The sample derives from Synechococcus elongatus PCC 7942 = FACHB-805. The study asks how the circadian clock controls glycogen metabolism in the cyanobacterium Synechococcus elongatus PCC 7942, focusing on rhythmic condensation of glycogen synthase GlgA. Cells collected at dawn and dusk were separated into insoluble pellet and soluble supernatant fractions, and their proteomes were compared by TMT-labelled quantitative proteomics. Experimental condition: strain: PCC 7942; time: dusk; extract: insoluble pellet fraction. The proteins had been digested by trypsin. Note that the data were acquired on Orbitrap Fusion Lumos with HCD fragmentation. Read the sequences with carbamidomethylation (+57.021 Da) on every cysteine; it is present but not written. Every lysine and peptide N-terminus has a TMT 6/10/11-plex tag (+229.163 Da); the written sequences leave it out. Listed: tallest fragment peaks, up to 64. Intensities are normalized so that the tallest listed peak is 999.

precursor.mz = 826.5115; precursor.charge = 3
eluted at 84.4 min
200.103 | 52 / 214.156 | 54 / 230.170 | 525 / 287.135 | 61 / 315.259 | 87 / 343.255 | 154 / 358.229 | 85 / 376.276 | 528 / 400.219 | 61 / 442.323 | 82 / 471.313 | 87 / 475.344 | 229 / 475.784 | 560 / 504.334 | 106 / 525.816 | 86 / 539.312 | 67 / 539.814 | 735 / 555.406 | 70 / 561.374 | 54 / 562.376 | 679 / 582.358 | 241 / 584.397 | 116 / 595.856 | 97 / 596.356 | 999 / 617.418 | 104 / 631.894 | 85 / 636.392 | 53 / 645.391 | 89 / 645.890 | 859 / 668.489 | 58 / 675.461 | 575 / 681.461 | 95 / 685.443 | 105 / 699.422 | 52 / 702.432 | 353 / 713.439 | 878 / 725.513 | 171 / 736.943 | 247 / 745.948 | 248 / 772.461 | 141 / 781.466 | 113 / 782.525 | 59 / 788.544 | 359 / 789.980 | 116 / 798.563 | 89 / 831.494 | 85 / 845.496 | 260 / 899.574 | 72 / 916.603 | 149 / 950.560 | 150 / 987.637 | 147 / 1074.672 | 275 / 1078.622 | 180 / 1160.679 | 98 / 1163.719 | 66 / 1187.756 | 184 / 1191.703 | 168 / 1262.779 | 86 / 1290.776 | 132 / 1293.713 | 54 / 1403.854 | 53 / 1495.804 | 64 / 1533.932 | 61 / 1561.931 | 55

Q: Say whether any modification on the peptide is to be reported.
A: No, nothing to report.

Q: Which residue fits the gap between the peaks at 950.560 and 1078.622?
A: That is a gap of 128.062, so it matches glutamine (Q) (residue mass 128.059).

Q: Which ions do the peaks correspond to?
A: 376.276 is y1 +K, 475.344 is y2 +V, 562.376 is y3 +S, 675.461 is y4 +L, 788.544 is y5 +L, 916.603 is y6 +Q, 987.637 is y7 +A, 1074.672 is y8 +S, 1187.756 is y9 +L, 681.461 is b4, 950.560 is b7 +PGD, 475.784 is b7 2+, 1078.622 is b8 +Q, 539.814 is b8 2+, 1191.703 is b9 +L, 596.356 is b9 2+, 1290.776 is b10 +V, 645.890 is b10 2+, 1403.854 is b11 +L, 702.432 is b11 2+, 745.948 is b12 2+ +S, 1561.931 is b13 +A, 781.466 is b13 2+, 845.496 is b14 2+ +Q, 899.574 is y6-NH3, 736.943 is b12-H2O 2+, 772.461 is b13-H2O 2+, 1163.719 is a9, 1262.779 is a10, 1533.932 is a13, 200.103 is internal AQ, 287.135 is internal SAQ, 400.219 is internal LSAQ, 230.170 is intact tag

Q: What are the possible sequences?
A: RPVVPGDQLVLSAQLLSVK
Probability correct: 99%

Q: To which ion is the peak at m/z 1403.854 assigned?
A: The m/z 1403.854 peak is b11, meaning the first 11 residues (RPVVPGDQLVL), charge 1+.